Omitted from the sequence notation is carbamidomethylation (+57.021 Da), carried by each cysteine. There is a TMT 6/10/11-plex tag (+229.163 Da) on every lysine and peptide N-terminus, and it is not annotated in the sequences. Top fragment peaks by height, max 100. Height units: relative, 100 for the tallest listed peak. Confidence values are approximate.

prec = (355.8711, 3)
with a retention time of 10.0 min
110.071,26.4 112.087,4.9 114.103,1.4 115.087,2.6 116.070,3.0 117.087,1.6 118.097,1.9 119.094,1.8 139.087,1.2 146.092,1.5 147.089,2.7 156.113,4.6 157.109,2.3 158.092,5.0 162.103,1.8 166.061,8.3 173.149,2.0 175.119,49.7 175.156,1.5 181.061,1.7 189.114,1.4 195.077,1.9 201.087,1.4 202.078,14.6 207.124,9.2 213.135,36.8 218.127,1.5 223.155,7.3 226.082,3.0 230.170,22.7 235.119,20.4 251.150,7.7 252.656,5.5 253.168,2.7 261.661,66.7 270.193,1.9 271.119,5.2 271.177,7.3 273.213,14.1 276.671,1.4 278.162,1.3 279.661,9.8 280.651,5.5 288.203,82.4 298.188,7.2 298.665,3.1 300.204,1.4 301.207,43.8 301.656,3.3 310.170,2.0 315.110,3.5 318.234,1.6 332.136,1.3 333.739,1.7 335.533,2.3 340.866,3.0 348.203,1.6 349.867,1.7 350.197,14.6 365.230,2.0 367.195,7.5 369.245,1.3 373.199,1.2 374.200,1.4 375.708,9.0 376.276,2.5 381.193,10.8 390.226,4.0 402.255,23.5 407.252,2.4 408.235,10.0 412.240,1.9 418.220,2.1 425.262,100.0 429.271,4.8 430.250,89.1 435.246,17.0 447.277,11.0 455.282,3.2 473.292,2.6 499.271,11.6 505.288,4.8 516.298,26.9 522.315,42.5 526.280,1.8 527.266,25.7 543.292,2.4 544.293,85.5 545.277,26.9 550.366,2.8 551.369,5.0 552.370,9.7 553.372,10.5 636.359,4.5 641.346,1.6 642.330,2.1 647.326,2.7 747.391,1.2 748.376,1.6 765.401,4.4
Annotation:
Imm-H	110.071
Imm-R-NH3	112.087
y1-H2O	157.109
y1-NH3	158.092
y1	175.119
PH-CO internal	207.124
y3^2+	213.135
HI-CO internal	223.155
tag ion	230.170
PH internal	235.119
HI internal	251.150
y4^2+	261.661
y2-H2O	270.193
y2-NH3	271.177
a1	273.213
y2	288.203
b1	301.207
y5-NH3^2+	310.170
PHI internal	348.203
prec-H2O^3+	349.867
prec-NH3^3+	350.197
y6-H2O^2+	374.200
b5-NH3^2+	381.193
a2	402.255
y3-H2O	407.252
y3-NH3	408.235
b2-H2O	412.240
y3	425.262
b2	430.250
y4-NH3	505.288
a3	516.298
y4	522.315
b3-H2O	526.280
b3-NH3	527.266
b3	544.293
y5	636.359
b4	641.346
y6-H2O	747.391
y6-NH3	748.376
y6	765.401
Peptide: AENPHIR
Conf.: 0.65
Next best: AENPHLR (prob. 0.35)

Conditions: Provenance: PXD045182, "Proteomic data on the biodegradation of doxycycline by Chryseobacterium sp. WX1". The sample was prepared from Chryseobacterium sp. P567. Conditions of this sample: strain: WX1; material: cells; time: 24 h; medium: doxycycline degradation medium. Proteolysis was carried out with trypsin. Spectra were acquired by HCD fragmentation; the instrument was Orbitrap Exploris 480.